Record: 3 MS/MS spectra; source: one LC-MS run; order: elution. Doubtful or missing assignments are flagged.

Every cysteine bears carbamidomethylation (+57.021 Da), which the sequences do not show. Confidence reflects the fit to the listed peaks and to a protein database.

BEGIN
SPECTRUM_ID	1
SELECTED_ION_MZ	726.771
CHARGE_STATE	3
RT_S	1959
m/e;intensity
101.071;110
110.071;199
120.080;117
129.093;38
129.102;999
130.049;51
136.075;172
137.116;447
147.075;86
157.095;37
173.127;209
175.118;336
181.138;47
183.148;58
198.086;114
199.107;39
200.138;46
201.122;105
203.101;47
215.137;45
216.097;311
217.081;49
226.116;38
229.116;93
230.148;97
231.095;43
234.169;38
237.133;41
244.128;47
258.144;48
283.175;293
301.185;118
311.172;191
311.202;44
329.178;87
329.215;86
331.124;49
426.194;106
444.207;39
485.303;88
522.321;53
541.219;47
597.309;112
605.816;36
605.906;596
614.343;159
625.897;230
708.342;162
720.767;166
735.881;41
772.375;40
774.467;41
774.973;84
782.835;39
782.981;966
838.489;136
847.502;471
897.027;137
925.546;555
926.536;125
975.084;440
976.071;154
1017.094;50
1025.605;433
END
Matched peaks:
175.118: y1 +R
605.906: y11 2+
782.981: y15 2+
847.502: y16 2+ +E
897.027: y17 2+ +V
925.546: y18 2+ +G
975.084: y19 2+ +V
1025.605: y20 2+ +T
230.148: b2 +KT
329.215: b3 +V
485.303: b5 +GV
614.343: b6 +E
605.816: b13 2+
774.467: y15-NH3 2+
838.489: y16-H2O 2+
1017.094: y20-NH3 2+
311.202: b3-H2O
597.309: b13-NH3 2+
720.767: p-H2O 3+
129.102: int VG-CO
157.095: int VG
173.127: int TV-CO
201.122: int TV
229.116: int VE
258.144: int TVG
Sequence: KTVGVEPAADGKGVVVVIKRR - 90%
Calculated monoisotopic mass: 2177.3008 Da

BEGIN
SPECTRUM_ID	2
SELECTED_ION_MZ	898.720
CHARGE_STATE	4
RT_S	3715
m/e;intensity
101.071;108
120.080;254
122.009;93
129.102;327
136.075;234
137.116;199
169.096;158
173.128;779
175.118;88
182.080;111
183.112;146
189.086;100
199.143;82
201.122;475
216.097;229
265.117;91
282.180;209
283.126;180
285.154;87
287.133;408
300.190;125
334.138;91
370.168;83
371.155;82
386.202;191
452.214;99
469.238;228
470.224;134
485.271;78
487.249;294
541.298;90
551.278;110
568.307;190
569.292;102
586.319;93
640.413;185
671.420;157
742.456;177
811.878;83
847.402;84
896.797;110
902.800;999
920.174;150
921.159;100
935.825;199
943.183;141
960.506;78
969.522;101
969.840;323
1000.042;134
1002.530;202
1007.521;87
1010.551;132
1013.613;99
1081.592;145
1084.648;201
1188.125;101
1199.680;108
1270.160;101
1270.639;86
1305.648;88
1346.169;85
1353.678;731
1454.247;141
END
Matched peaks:
175.118: y1 +R
671.420: y6
742.456: y7 +A
1013.613: y10 +GTI
1084.648: y11 +A
1199.680: y12 +D
1000.042: y19 2+
1270.160: y23 2+
1305.648: y24 2+ +A
1454.247: y27 2+ +TVP
969.840: y27 3+
201.122: b2 +TV
487.249: b5 +TNA
586.319: b6 +V
183.112: b2-H2O
469.238: b5-H2O
470.224: b5-NH3
568.307: b6-H2O
569.292: b6-NH3
1188.125: b22-H2O 2+
173.128: a2
282.180: int VVT-H2O
285.154: int NAV
287.133: int TNA
300.190: int VVT
386.202: int VTNA
101.071: imm(Q)
120.080: imm(F)
136.075: imm(Y)
Sequence: TVTNAVVTVPAYFN[Deamidated]DSQRQATKDAGTIAGLNVLR - 60% / TVTNAVVTVPAYFNDSQRQATKDAGTIAGLNVLR selected as M+1 - 15% / TVTNAVVTVPAYFNDSQRQ[Deamidated]ATKDAGTIAGLNVLR - 5% / TVTNAVVTVPAYFNDSQ[Deamidated]RQATKDAGTIAGLNVLR - 5%

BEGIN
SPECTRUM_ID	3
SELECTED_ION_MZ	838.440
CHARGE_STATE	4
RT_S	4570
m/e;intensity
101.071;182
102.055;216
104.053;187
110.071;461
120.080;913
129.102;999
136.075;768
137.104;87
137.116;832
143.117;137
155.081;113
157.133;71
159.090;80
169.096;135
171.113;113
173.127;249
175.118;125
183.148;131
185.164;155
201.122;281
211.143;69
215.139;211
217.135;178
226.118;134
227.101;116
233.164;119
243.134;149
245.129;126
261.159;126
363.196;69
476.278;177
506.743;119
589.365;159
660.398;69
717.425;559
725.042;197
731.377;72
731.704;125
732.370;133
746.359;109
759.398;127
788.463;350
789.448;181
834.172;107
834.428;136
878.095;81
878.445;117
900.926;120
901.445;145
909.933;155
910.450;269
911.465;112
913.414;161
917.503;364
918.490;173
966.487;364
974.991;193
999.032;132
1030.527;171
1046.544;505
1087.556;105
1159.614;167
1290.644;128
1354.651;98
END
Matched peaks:
175.118: y1 +R
363.196: y3 +ST
476.278: y4 +I
589.365: y5 +I
660.398: y6 +A
717.425: y7 +G
788.463: y8 +A
917.503: y9 +E
1046.544: y10 +E
1159.614: y11 +I
1290.644: y12 +M
999.032: y19 2+
245.129: b2 +IM
201.122: b3 2+ +R
913.414: b8
506.743: b9 2+ +V
909.933: b18 2+
966.487: b19 2+ +L
1030.527: b20 2+ +K
878.445: b25 3+
900.926: b18-H2O 2+
901.445: b18-NH3 2+
1087.556: b21-NH3 2+
217.135: a2
102.055: imm(E)
104.053: imm(M)
110.071: imm(H)
Sequence: IMRPDDANVAGNVHGGTILKMIEEAGAIISTR selected as M+1 - 90%
Calculated monoisotopic mass: 3348.7282 Da

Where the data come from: This one is from Homo sapiens. The study combines limited proteolysis with SILAC to find proteins whose conformation differs between the non-tumorigenic breast epithelial cell line MCF-10A and the breast cancer cell line MCF-7. Lysates from the two labelled cell lines were mixed and digested either with proteinase K then trypsin, or with trypsin alone. MCF-7 versus MCF-7 mixes served as a null control. The proteins had been digested by trypsin. Tandem mass spectra were obtained by HCD.